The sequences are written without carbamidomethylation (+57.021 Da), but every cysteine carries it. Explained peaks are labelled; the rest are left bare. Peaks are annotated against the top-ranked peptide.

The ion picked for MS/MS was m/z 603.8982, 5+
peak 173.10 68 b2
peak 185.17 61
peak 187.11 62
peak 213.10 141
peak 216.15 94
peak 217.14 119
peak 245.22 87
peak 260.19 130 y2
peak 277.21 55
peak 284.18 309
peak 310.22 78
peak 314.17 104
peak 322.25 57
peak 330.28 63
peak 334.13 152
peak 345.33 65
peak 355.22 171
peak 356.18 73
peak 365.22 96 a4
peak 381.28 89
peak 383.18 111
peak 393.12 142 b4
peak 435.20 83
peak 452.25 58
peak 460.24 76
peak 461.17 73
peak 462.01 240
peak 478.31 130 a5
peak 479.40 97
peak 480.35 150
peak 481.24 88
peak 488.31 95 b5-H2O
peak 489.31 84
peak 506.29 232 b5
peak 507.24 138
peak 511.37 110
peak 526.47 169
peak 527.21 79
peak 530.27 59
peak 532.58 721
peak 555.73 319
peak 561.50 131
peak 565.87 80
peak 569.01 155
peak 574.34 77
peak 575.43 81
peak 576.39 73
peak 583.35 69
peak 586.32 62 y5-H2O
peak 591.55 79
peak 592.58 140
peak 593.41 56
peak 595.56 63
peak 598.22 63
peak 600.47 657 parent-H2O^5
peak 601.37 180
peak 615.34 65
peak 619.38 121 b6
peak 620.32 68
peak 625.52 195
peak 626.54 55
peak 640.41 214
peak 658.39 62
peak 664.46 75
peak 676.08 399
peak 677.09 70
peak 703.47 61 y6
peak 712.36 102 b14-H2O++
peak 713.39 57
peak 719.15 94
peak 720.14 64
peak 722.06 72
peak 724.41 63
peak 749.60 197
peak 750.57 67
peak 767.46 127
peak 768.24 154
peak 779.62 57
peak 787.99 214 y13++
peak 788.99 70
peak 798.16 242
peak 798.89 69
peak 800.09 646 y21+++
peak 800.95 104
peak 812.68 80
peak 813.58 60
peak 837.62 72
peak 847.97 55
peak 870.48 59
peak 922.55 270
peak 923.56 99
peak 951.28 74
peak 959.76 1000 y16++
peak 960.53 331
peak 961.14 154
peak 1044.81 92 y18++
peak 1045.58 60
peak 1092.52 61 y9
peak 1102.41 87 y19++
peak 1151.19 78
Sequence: ATGYILPPDAVPFVHAHHCNDVQSELK
Match confidence: 90%
Modified residues: only the fixed ones
Chemical formula: C135H203N37O40S
Cleavages seen: 11 of 26
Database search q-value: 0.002
Species: Homo sapiens
Precursor neutral mass: 3014.455 Da

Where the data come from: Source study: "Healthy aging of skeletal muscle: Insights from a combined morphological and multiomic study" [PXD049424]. In terms of species, the sample is from Homo sapiens. Recorded for this sample: material: skeletal muscle biopsy; clinical group: healthy (no neuromuscular disorder); extract: whole tissue protein lysate, tryptic digest. Digestion of the proteins employed trypsin. Acquired on Orbitrap Fusion Lumos with HCD. Fragment m/z values are accurate only to about 0.5.